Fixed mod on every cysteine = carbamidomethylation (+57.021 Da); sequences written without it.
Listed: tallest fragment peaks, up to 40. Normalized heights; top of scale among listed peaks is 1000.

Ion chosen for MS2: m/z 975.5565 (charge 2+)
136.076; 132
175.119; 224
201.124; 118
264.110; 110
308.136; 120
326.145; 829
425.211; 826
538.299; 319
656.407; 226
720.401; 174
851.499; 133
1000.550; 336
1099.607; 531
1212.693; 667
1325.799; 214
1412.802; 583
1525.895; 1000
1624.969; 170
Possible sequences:
1. STHVLSLLVENTPGLLTR (99%)
Calculated mass: 1949.0946 Da | Bonds covered: 9 of 17 | Precursor neutral mass: 1949.098 Da | Residues whose order the peaks leave open: S1-H3, E10-T12, P13-T17
Ion assignments: 175.12 y1, 656.41 y6, 1000.55 y9, 1099.61 y10, 1212.69 y11, 1325.80 y12, 1412.80 y13, 1525.90 y14, 1624.97 y15, 326.15 b3, 425.21 b4, 538.30 b5, 851.50 b8, 308.14 b3-H2O, 720.40 b7-H2O, 201.12 int. LS

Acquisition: Organism: Microbacterium sp. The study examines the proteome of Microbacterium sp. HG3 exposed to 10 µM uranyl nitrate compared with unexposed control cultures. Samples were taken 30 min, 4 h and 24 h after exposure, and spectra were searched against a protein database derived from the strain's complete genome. Enzymatic digestion was performed using trypsin. What were the spectra measured on? Q Exactive HF.